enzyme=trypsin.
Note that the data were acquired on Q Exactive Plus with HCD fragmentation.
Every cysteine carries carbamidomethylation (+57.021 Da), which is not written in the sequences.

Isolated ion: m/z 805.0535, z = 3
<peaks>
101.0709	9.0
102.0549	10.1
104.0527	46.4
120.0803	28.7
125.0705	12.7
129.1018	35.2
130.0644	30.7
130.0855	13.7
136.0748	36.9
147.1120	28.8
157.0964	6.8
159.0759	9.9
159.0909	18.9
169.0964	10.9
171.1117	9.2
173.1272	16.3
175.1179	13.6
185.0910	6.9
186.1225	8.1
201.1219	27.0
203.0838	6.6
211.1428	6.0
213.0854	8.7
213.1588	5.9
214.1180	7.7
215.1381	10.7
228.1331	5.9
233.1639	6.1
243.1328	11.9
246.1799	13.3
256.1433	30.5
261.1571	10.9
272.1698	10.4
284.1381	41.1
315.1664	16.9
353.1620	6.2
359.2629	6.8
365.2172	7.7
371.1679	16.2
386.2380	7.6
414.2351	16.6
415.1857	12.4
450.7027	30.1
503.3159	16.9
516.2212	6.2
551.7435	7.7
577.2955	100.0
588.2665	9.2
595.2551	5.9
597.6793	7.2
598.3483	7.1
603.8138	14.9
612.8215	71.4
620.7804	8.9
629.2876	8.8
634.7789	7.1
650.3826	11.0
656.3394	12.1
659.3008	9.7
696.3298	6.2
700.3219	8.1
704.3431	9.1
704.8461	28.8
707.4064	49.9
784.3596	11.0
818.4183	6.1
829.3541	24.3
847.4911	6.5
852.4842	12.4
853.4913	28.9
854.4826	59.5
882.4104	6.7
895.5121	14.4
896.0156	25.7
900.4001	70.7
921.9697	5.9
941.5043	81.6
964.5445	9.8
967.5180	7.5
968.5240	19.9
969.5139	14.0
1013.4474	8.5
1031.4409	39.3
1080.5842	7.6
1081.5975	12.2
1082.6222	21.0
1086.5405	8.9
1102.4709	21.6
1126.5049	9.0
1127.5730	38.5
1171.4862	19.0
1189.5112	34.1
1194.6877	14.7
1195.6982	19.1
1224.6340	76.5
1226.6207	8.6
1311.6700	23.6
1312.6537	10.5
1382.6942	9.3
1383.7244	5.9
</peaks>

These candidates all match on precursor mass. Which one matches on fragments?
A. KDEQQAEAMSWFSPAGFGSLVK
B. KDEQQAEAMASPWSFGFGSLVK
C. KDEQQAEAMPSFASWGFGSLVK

B

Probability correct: 99%
Annotation: {"y9": 941.5043, "y11": 1224.6340, "y11++": 612.8215, "b8": 900.4001, "y8": 854.4826, "y7": 707.4064, "imm. M": 104.0527, "int(PW)": 284.1381, "b9": 1031.4409, "y10": 1127.5730, "y1-H2O": 129.1018, "b11": 1189.5112, "int(PW-CO)": 256.1433, "b8++": 450.7027, "y1": 147.1120, "imm. F": 120.0803, "b7": 829.3541, "y12": 1311.6700, "b10": 1102.4709, "b11-H2O": 1171.4862, "imm. W": 159.0909, "y5": 503.3159, "int(SPW)": 371.1679, "y11-H2O++": 603.8138, "y1-NH3": 130.0855, "y2": 246.1799, "b7++": 415.1857, "y12++": 656.3394, "y6": 650.3826, "y4-NH3++": 215.1381, "imm. E": 102.0549, "int(AS)": 159.0759, "y13": 1382.6942, "imm. Q": 101.0709, "b5": 629.2876, "b6": 700.3219, "b10++": 551.7435, "b12-H2O++": 634.7789, "int(SP)": 185.0910, "int(SP-CO)": 157.0964, "y3": 359.2629, "int(AM)": 203.0838, "b9++": 516.2212, "b11++": 595.2551, "int(LV)": 213.1588}
Probable co-eluting peptide: SLNVLLDPALEAVPR [z=2] - y1 175.1179, b2 201.1219, y2 272.1698, b3 315.1664, b4 414.2351, y8 852.4842, y9 967.5180